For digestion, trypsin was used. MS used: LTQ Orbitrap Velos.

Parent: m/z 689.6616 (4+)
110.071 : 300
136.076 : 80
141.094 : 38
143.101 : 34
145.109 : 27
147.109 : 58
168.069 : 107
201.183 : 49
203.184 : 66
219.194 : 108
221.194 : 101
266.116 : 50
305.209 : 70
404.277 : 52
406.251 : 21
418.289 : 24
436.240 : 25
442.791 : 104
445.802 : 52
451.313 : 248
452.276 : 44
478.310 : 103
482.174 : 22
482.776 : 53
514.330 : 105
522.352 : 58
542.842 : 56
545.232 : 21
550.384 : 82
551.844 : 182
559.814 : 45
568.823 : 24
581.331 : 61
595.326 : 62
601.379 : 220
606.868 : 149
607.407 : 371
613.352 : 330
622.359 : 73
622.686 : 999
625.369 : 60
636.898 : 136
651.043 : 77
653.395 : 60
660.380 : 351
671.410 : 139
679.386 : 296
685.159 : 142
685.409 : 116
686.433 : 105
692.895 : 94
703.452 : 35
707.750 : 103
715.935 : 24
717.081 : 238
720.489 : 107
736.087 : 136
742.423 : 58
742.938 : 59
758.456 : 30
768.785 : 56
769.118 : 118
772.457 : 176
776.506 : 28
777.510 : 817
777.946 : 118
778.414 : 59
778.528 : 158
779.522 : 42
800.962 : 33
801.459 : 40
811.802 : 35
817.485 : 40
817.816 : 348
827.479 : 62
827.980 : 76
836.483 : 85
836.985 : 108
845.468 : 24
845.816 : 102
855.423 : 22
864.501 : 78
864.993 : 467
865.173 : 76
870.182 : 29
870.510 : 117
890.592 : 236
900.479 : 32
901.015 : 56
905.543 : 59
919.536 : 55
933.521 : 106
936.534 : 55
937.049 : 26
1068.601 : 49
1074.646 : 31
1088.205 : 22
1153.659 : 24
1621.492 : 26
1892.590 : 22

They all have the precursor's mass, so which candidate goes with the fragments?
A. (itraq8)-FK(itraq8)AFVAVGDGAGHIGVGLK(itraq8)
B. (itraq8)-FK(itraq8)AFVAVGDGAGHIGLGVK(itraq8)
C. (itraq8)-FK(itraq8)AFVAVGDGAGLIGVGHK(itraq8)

B. The b and y ions that match come to 31 for A, 35 for B and 23 for C.

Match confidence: 99%
Fragment matches:
451.313: y_1
550.384: y_2
607.407: y_3
720.489: y_4
777.510: y_5
890.592: y_6
445.802: y_6++
514.330: y_7++
542.842: y_8++
606.868: y_10++
692.895: y_12++
742.423: y_13++
777.946: y_14++
827.479: y_15++
901.015: y_16++
936.534: y_17++
768.785: y_18+++
452.276: b_1
442.791: b_2++
478.310: b_3++
551.844: b_4++
601.379: b_5++
636.898: b_6++
686.433: b_7++
772.457: b_9++
800.962: b_10++
836.483: b_11++
864.993: b_12++
933.521: b_13++
622.686: b_13+++
660.380: b_14+++
679.386: b_15+++
717.081: b_16+++
736.087: b_17+++
769.118: b_18+++
827.980: b_11-NH3++
685.159: prec-H2O++++
685.409: prec-NH3++++
110.071: immonium H
305.209: cleaved tag
801.459: b_10++ iso1
836.985: b_11++ iso1